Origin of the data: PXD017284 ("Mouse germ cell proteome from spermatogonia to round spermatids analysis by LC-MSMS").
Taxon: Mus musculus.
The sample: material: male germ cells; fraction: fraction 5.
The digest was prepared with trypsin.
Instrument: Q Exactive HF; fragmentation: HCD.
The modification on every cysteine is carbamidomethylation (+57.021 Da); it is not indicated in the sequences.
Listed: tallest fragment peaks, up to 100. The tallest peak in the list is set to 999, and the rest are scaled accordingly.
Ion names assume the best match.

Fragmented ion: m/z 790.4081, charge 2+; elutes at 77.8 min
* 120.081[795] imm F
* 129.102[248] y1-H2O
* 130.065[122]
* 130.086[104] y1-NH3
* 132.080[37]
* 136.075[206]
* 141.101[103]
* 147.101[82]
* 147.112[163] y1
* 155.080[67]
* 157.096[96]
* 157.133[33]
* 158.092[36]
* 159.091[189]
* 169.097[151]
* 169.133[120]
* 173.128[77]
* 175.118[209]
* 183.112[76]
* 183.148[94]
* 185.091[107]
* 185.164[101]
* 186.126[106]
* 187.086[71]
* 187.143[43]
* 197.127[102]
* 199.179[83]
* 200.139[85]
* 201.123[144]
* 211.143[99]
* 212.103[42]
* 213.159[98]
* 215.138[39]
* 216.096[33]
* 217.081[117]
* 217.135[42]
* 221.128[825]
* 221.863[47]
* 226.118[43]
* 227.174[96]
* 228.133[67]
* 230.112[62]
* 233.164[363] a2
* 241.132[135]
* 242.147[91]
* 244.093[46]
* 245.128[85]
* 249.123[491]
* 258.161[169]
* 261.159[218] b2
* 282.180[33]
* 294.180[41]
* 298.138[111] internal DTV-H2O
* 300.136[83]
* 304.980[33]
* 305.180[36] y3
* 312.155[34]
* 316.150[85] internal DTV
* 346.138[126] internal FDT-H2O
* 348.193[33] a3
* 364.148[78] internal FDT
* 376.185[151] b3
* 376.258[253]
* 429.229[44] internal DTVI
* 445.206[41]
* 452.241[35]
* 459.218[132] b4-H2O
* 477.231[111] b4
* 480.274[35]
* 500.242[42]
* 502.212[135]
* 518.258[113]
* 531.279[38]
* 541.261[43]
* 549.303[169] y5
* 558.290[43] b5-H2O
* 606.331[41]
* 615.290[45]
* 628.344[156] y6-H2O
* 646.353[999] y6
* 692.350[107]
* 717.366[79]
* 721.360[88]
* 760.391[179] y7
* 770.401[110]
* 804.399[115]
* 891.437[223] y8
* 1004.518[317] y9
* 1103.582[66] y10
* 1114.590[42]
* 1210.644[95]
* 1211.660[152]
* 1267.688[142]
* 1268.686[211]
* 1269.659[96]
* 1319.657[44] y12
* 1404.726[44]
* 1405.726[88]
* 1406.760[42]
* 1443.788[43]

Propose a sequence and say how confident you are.
- LFDTVIMNPPFGTK, 99%

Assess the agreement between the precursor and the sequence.
The error is -6.3 ppm relative to the theoretical m/z of 790.4131.

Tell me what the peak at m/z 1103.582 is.
m/z 1103.582, ion y10, the last 10 residues (VIMNPPFGTK), charge 1+.

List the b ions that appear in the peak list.
b2, b3 and b4.